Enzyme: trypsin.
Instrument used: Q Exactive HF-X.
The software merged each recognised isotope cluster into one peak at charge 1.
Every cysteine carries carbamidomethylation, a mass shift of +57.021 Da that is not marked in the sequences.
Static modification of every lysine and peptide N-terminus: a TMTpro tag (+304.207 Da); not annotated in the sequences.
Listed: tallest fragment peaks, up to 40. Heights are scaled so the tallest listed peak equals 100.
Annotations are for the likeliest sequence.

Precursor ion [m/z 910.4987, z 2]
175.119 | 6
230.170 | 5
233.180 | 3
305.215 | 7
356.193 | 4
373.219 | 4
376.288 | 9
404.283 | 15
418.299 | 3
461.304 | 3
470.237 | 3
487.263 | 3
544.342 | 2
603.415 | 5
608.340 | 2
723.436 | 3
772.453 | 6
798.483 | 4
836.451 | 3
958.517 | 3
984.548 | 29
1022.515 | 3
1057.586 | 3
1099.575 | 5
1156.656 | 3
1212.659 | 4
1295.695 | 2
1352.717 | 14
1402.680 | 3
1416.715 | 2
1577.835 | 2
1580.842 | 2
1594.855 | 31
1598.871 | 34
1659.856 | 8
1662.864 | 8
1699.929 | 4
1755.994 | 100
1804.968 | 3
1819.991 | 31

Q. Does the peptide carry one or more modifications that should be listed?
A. Yes. Modification entry: oxidation on M3.

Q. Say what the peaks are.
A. 175.119: y1 +R, 373.219: y3 +PT, 487.263: y4 +N, 798.483: y7 +VVI, 984.548: y9 +GE, 1099.575: y10 +D, 1212.659: y11 +I, 1416.715: y13 +GM(ox), 404.283: b1 +V, 461.304: b2 +G, 608.340: b3 +M(ox), 836.451: b5 +ID, 1022.515: b7 +GE, 356.193: y3-NH3, 470.237: y4-NH3, 1295.695: y12-CH4SO, 1352.717: y13-CH4SO, 544.342: b3-CH4SO, 772.453: b5-CH4SO, 958.517: b7-CH4SO, 1057.586: b8-CH4SO, 1156.656: b9-CH4SO, 376.288: a1, 1819.991: parent, 305.215: cleaved tag

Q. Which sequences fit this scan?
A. VGM(ox)IDGEVVINPTR
Confidence: 0.99
Alternative assignments: none

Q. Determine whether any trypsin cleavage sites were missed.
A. No, none.

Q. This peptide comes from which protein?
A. polyribonucleotide nucleotidyltransferase (PNPT1, A0A9F2RDT2), residues 210 to 223.

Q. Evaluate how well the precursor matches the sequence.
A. Theory gives m/z 910.4990; the error is then -0.3 ppm.

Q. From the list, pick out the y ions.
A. y1, y3, y4, y7, y9, y10, y11 and y13.